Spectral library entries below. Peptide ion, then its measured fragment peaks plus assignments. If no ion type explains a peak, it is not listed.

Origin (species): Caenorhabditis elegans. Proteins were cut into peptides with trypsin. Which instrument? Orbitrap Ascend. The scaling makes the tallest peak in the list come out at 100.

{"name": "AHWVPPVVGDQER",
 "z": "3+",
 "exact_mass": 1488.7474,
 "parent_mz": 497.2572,
 "x": [110.072, 175.119, 209.103, 296.155, 344.682, 352.172, 395.182, 432.220, 494.251, 547.246, 591.304, 604.268, 688.355, 703.336, 759.425, 787.425, 802.406, 899.453],
 "intensity": [4, 13, 11, 20, 20, 11, 19, 23, 53, 14, 43, 100, 4, 82, 4, 40, 11, 7],
 "ann": ["H immonium", "y1+", "b2+", "b5++", "b6++", "y6++", "b3+", "y3+", "b4+", "y4+", "b5+", "y5+", "b6+", "y6+", "a7+", "b7+", "y7+", "y8+"]}
Conf.: confident, 99%

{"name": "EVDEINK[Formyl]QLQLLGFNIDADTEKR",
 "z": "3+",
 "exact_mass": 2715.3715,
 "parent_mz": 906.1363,
 "x": [120.081, 175.119, 201.123, 245.077, 326.134, 455.177, 473.186, 533.304, 633.309, 689.851, 719.369, 746.396, 834.396, 866.965, 867.470, 885.449, 922.482, 930.995, 947.478, 1009.047, 1061.523, 1066.061, 1122.600, 1208.590, 1244.636, 1245.145, 1265.613, 1378.689, 1491.784],
 "intensity": [25, 42, 62, 65, 26, 27, 29, 22, 31, 17, 31, 19, 50, 19, 26, 27, 17, 25, 22, 33, 35, 100, 41, 24, 30, 51, 83, 33, 37],
 "ann": ["F immonium", "y1+", "a2+", "internal DE", "b3-H2O+", "b4-H2O+", "b4+", "y4+", "y11++", "y12++", "y6+", "y13++", "y7+", "y15++", "y15++ isotope", "b15++", "y16-NH3++", "y16++", "y8+", "y17++", "y9+", "y18++", "y19++", "y10+", "y21++", "y21++ isotope", "y11+", "y12+", "y13+"]}
Conf.: probable, 90%